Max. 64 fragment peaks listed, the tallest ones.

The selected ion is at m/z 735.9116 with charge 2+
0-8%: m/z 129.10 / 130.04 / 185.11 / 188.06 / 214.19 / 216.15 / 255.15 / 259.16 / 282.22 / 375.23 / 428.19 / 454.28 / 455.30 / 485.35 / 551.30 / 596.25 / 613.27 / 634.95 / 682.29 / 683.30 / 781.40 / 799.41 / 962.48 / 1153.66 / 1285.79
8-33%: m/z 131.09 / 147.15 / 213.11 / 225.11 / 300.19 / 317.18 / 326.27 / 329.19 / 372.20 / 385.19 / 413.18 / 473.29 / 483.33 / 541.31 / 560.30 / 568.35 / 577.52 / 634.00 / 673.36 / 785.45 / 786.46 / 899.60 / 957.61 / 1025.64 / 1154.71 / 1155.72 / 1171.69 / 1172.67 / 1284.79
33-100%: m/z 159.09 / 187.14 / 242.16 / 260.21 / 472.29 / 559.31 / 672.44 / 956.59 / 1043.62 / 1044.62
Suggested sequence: SVLQSGNLISPDIK
Probability: 99%
Other candidates: none
Modifications: none
Molecular formula: C64H111N17O22
Precursor error: -0.2 ppm
Intensity explained: 81%
Bonds covered: 12 of 13
Protein's organism: Ruminiclostridium cellulolyticum
Order not shown by the fragments: S1-V2
What each peak is:
129.10 → y1-H2O+
147.15 → y1+
159.09 → a2+
187.14 → b2+
242.16 → y2-H2O+
260.21 → y2+
282.22 → b3-H2O+
300.19 → b3+
375.23 → y3+
428.19 → b4+
454.28 → y4-H2O+
472.29 → y4+
473.29 → y4+ isotope
541.31 → y5-H2O+
559.31 → y5+
560.30 → y5+ isotope
577.52 → y11-H2O++
634.00 → y12-H2O++
672.44 → y6+
673.36 → y6+ isotope
781.40 → b8-H2O+
785.45 → y7+
786.46 → y7+ isotope
799.41 → b8+
899.60 → y8+
956.59 → y9+
957.61 → y9+ isotope
1025.64 → y10-H2O+
1043.62 → y10+
1044.62 → y10+ isotope
1153.66 → y11-H2O+
1154.71 → y11-NH3+
1155.72 → y11-NH3+ isotope
1171.69 → y11+
1172.67 → y11+ isotope
1284.79 → y12+
1285.79 → y12+ isotope

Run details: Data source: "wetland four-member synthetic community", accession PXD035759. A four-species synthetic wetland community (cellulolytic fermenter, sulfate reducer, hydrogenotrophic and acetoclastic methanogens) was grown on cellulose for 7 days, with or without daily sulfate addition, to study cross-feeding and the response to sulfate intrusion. Sample conditions: organism: Ruminiclostridium cellulolyticum + Desulfovibrio vulgaris + Methanospirillum hungatei + Methanosaeta concilii; strain: H10 + Hildenborough + JF-1 + GP6; material: cells (quad-culture cell pellet); medium: modified VM medium with 10 g/L cellulose. Proteins were proteolysed with trypsin. Instrument: LTQ Orbitrap Elite (fragmentation by HCD). MS2 resolution: low (0.5 m/z tolerance).